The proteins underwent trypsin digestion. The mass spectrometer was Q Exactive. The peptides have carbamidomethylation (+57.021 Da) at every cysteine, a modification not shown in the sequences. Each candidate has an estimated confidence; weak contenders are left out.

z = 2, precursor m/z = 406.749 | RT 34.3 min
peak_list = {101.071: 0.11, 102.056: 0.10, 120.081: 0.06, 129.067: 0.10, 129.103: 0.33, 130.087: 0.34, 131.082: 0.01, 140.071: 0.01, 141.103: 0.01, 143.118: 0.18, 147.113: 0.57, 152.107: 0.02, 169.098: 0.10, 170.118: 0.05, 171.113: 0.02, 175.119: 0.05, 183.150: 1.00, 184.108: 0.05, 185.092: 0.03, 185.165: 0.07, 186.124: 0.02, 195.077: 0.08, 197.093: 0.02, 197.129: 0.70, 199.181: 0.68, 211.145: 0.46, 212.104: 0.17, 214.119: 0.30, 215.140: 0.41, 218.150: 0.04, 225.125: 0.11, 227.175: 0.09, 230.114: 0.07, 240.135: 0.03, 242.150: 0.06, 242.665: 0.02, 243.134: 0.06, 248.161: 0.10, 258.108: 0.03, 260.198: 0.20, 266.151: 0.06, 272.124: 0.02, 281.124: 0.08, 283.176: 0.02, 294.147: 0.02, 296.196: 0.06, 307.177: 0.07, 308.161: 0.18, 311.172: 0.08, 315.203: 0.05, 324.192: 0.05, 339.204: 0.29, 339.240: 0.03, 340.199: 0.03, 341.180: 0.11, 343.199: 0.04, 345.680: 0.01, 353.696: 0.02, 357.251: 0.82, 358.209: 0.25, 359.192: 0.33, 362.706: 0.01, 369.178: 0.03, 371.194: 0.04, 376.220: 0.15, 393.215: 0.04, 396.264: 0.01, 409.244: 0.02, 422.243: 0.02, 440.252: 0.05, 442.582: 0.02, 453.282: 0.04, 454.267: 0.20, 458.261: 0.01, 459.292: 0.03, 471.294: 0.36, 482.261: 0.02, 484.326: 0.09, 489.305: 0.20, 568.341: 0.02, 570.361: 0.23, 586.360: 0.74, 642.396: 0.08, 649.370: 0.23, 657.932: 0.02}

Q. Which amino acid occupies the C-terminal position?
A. Lysine, i.e. K.

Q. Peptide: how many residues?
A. 7 residues.

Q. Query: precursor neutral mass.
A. 811.483 Da, which is the difference m/z − 1.00728 multiplied by 2.

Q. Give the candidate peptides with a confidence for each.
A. ELVNPIK (prob. 0.98)

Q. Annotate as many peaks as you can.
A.
| m/z | ion |
|---|---|
| 147.113 | y(1) |
| 260.198 | y(2) |
| 357.251 | y(3) |
| 471.294 | y(4) |
| 570.361 | y(5) |
| 243.134 | b(2) |
| 129.103 | y(1)-18 |
| 130.087 | y(1)-17 |
| 339.240 | y(3)-18 |
| 453.282 | y(4)-18 |
| 454.267 | y(4)-17 |
| 225.125 | b(2)-18 |
| 324.192 | b(3)-18 |
| 102.056 | a(1) |
| 215.140 | a(2) |
| 311.172 | VNP internal |

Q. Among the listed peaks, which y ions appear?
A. y1, y2, y3, y4 and y5.